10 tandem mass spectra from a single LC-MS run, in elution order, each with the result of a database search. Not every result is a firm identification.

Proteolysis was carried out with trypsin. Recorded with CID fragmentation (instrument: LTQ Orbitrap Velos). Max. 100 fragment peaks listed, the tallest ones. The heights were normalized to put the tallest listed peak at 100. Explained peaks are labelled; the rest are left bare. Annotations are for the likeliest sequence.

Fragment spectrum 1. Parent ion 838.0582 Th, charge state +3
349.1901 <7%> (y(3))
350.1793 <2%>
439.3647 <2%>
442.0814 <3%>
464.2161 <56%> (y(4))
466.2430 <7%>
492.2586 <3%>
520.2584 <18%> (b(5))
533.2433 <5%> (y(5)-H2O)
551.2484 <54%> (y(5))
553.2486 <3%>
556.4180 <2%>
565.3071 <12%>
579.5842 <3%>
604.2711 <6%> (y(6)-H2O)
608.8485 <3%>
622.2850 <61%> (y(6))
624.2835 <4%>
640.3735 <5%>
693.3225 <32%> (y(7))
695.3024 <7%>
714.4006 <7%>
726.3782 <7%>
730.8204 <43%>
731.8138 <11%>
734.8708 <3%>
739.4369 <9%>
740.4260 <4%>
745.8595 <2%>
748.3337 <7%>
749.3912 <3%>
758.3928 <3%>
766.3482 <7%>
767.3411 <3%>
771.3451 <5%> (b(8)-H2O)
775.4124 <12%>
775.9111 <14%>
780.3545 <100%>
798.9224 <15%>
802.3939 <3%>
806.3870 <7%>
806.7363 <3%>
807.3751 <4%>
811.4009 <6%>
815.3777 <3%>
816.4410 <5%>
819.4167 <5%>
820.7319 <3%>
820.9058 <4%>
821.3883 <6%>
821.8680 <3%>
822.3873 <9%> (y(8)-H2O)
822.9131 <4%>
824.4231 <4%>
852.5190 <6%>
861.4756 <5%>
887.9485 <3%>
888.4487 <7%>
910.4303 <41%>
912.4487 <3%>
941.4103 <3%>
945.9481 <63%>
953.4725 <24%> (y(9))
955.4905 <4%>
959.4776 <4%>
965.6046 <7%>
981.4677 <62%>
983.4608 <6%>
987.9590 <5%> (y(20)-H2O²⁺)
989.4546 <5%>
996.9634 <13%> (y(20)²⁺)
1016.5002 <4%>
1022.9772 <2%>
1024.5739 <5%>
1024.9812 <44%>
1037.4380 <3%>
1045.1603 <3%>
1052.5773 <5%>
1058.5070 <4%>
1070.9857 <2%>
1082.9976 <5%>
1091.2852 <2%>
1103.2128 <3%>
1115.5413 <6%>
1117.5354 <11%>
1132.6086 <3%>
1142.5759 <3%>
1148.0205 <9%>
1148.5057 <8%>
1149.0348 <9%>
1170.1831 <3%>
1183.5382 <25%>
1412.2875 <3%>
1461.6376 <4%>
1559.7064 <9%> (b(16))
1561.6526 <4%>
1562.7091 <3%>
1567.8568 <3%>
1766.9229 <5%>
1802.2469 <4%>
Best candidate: IAMGFPGDAEDVADAVLFAASDMAK
Confidence: 0.90

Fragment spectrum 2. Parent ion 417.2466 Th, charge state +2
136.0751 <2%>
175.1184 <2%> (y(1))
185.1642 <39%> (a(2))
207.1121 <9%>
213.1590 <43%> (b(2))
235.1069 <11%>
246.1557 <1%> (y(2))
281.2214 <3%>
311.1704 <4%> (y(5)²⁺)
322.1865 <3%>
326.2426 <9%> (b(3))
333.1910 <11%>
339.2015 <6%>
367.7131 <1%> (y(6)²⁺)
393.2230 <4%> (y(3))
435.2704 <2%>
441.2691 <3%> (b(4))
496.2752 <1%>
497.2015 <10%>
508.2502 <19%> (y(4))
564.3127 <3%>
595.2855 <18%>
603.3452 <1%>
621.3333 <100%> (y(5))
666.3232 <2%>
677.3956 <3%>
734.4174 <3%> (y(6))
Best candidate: VLIDFAR
Confidence: 0.99

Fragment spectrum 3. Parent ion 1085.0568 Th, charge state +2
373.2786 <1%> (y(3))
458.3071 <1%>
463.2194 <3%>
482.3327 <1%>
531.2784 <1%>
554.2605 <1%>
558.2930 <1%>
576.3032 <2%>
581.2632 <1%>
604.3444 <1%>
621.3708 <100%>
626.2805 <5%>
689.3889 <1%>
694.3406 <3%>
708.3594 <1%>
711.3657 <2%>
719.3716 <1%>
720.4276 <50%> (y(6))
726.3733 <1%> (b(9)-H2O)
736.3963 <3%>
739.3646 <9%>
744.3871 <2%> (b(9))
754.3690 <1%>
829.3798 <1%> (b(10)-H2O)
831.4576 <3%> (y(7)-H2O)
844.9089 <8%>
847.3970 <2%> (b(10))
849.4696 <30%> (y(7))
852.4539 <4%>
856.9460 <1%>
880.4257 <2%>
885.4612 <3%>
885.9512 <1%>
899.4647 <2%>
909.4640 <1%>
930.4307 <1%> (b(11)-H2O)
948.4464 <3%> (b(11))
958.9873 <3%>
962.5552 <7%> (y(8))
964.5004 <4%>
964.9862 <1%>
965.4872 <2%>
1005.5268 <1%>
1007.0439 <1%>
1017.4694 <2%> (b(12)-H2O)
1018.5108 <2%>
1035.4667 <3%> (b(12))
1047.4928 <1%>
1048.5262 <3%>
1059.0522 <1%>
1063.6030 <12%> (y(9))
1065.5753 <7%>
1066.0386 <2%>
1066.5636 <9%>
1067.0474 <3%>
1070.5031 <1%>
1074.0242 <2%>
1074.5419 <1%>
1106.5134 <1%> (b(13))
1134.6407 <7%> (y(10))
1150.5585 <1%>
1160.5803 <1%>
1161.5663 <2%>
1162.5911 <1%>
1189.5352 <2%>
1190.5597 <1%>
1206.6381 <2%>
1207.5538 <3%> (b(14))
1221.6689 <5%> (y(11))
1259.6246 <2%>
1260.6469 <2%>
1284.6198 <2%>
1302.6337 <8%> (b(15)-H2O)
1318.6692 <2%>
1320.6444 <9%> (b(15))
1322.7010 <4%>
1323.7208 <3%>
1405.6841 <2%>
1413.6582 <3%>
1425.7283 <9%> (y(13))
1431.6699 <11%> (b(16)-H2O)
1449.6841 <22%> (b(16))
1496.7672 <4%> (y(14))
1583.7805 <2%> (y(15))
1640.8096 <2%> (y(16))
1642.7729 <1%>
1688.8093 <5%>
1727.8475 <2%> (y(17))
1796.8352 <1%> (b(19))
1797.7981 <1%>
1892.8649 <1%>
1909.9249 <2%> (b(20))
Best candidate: GIALSSGSACTSATLEPSYILK
Confidence: 0.99

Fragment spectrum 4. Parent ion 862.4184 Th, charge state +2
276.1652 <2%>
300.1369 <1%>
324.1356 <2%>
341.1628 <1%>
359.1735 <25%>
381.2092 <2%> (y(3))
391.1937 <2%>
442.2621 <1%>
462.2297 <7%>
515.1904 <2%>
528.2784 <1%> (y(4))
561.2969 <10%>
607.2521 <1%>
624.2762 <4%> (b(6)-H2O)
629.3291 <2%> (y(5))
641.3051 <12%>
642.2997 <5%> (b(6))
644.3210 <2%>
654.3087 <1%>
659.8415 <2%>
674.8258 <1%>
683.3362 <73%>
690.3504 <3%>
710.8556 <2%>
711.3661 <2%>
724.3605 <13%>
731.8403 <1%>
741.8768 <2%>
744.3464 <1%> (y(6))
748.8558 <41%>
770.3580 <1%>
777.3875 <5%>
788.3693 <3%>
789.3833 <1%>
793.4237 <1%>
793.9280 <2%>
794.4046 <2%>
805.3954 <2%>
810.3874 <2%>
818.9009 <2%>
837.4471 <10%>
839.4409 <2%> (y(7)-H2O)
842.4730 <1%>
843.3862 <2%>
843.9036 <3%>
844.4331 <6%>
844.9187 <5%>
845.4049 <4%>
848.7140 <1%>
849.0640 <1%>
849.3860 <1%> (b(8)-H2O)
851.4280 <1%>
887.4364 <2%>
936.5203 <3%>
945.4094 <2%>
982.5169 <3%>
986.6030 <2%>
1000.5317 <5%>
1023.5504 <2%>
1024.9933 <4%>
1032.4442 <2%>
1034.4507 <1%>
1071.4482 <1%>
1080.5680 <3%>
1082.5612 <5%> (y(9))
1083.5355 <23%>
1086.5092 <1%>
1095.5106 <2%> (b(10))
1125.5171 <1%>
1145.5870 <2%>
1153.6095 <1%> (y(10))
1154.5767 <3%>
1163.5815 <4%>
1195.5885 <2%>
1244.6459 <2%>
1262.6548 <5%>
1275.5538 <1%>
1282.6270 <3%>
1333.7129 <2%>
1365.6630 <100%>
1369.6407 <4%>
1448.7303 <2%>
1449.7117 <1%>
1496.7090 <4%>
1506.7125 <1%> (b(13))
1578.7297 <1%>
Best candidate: DLMPNAPQLDTFYAK
Confidence: 0.65
Lower-ranked matches: anything else, 0.35

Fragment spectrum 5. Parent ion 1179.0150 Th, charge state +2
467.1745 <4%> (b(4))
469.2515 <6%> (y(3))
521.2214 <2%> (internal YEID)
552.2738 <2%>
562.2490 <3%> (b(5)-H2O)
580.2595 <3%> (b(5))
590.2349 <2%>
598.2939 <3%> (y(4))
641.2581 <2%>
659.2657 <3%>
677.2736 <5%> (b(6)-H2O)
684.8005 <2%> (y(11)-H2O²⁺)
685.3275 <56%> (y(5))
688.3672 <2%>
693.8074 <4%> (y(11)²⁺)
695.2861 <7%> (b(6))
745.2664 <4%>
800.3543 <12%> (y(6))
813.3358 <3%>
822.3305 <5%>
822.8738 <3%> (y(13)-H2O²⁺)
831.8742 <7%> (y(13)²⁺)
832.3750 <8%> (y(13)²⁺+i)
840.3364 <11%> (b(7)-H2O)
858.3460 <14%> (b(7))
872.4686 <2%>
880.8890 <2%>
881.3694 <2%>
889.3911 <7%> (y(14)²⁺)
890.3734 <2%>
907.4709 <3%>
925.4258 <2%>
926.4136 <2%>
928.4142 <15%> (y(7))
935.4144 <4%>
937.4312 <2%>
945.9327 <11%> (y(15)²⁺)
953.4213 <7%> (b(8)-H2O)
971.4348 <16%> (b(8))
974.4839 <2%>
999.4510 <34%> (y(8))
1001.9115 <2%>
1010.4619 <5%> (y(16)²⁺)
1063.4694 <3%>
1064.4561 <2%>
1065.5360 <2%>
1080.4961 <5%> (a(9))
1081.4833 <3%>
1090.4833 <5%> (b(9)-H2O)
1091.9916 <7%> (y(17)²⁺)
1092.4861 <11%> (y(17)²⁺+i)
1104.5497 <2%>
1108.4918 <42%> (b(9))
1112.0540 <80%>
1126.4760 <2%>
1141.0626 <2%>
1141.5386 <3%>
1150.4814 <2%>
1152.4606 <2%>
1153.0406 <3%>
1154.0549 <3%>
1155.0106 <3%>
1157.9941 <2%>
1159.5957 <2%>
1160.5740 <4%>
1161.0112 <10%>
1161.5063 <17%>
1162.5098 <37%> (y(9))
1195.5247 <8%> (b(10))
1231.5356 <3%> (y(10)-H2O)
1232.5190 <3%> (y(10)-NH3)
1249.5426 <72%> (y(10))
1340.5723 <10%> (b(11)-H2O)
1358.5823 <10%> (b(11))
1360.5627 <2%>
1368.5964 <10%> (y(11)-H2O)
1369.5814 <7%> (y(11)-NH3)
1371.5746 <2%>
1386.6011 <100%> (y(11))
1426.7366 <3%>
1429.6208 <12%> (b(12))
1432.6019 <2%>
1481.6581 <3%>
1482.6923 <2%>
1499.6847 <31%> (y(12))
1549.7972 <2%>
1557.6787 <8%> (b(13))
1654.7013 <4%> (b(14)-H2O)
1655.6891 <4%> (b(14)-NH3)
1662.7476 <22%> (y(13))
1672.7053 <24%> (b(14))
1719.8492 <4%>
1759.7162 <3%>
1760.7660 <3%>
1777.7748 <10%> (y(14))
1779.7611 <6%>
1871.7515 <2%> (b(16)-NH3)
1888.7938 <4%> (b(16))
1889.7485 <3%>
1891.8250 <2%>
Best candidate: SSYEIDYIHSYAQDSEFFR
Confidence: 0.99

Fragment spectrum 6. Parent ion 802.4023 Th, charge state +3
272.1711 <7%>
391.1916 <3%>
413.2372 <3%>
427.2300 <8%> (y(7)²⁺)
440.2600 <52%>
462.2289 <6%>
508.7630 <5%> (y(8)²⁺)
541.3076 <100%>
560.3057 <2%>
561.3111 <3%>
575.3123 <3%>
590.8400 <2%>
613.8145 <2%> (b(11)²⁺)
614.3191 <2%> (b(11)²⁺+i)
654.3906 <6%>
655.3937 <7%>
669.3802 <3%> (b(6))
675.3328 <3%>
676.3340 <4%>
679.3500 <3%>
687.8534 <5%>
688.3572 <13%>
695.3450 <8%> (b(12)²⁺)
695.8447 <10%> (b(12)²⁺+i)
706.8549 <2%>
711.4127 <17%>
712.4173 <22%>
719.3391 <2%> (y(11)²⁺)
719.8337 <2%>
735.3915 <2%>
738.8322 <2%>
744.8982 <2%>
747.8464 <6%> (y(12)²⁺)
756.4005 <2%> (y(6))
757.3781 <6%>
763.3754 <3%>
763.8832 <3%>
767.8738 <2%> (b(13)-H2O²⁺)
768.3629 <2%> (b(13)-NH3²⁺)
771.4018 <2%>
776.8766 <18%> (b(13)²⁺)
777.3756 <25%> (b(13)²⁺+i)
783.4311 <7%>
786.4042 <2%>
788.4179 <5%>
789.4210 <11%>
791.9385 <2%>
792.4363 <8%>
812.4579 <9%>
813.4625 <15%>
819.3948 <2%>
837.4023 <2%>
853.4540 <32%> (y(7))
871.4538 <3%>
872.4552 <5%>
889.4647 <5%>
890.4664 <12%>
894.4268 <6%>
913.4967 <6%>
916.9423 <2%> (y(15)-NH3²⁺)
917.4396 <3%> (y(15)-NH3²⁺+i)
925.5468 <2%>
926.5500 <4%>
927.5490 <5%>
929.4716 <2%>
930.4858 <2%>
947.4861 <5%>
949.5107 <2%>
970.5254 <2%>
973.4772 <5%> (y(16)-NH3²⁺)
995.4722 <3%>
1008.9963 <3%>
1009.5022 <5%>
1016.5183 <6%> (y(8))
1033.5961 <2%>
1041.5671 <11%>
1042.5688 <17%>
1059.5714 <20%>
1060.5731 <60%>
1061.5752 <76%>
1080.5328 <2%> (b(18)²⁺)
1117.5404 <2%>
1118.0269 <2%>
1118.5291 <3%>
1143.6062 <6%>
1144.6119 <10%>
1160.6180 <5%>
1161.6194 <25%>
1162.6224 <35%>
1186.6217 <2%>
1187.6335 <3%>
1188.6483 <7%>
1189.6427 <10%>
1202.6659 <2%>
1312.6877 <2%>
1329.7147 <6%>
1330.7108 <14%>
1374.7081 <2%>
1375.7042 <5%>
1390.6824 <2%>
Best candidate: EALELLKNGEEYYPYYLAAR
Confidence: 0.45
Lower-ranked matches: anything else, 0.55

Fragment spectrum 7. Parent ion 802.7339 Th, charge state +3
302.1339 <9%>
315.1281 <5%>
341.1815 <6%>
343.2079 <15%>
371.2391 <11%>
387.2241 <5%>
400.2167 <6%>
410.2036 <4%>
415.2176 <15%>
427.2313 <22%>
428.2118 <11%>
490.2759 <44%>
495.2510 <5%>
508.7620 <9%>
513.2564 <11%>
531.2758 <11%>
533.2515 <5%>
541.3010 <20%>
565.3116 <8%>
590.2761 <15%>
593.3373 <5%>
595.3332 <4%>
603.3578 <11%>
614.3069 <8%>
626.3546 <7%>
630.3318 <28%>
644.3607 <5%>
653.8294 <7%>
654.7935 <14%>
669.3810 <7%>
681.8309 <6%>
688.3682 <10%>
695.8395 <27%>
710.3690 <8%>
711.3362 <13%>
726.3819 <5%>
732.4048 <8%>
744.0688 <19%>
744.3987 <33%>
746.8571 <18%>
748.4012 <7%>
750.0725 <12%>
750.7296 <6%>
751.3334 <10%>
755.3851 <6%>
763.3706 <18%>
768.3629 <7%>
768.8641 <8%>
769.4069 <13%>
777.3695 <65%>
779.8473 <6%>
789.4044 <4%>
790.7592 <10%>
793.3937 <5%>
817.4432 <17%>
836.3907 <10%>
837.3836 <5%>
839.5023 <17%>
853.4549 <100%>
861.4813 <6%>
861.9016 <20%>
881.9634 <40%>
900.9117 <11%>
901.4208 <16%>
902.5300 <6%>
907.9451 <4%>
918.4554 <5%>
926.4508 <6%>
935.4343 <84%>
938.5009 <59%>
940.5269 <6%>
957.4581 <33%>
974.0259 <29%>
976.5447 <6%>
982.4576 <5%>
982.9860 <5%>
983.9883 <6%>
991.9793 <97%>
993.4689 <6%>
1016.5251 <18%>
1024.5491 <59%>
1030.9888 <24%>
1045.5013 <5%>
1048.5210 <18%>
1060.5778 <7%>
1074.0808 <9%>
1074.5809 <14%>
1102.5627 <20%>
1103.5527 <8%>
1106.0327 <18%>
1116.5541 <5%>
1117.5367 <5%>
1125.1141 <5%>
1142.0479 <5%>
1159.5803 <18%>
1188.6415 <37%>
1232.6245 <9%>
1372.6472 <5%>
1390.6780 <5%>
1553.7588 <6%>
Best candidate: unidentified

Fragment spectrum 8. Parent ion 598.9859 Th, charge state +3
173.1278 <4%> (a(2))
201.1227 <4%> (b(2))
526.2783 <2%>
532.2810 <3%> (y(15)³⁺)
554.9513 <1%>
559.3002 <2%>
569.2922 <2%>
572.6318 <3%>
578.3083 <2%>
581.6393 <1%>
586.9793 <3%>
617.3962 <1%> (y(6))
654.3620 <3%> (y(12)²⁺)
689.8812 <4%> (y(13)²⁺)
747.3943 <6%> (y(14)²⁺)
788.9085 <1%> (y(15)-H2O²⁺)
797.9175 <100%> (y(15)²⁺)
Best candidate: TVTDADVDTFIAALSKK
Confidence: 0.90

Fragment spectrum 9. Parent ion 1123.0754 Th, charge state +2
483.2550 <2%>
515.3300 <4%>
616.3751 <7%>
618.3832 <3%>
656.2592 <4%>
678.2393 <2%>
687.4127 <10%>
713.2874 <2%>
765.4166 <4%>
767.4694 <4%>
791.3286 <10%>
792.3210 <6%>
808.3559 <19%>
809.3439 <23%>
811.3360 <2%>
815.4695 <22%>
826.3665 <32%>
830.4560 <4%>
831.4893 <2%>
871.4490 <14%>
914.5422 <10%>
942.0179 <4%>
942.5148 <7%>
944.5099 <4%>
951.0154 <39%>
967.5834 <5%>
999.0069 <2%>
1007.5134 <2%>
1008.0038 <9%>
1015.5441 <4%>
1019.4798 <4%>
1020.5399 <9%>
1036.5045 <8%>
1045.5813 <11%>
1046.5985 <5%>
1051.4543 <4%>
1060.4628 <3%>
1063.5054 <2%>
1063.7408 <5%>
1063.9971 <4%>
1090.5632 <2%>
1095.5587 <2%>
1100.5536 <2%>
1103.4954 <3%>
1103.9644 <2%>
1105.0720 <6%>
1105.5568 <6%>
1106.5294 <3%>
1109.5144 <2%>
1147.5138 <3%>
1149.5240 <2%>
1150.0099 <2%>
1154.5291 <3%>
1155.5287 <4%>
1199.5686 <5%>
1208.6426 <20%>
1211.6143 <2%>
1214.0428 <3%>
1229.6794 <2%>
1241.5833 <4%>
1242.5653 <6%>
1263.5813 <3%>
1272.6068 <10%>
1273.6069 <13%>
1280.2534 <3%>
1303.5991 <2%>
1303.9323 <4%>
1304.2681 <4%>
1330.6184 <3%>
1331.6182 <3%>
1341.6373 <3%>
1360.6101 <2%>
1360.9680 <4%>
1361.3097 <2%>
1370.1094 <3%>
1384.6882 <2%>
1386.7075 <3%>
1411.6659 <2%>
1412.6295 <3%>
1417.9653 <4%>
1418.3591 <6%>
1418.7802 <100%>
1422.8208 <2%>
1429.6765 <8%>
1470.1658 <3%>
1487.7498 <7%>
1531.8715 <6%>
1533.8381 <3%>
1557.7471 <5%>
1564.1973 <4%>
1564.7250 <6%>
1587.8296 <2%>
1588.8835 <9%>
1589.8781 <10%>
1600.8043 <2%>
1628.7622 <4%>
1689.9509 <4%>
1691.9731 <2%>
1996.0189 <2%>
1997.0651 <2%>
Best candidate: no reliable match

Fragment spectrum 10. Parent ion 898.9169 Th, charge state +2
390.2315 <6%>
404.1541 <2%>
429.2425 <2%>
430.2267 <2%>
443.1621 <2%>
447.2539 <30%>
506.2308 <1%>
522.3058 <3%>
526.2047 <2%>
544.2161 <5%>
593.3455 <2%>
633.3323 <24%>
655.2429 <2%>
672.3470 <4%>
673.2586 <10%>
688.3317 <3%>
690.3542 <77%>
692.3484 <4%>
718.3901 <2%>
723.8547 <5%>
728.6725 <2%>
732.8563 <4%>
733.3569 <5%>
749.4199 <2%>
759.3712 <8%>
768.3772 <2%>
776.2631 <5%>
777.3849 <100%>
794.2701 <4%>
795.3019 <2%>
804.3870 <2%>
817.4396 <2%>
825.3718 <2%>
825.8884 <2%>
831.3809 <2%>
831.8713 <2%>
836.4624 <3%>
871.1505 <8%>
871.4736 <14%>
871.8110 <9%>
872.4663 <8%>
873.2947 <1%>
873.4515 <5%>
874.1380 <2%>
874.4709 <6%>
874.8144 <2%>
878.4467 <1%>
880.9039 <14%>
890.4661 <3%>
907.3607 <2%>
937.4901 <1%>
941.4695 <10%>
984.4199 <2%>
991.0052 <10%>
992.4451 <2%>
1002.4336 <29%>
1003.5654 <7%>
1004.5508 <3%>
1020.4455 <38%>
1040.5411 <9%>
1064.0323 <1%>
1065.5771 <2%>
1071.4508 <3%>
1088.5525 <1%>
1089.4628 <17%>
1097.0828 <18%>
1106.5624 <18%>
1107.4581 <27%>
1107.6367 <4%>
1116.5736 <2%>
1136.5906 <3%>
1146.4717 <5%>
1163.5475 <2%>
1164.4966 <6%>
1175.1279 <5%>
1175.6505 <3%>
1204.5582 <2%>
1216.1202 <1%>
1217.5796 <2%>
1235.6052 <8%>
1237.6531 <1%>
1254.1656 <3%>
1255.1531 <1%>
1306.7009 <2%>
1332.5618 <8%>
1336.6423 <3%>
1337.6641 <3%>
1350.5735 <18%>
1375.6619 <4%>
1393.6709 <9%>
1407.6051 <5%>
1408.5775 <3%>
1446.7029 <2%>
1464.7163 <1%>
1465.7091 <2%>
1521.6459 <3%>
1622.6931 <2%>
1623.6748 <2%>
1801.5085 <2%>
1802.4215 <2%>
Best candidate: unassigned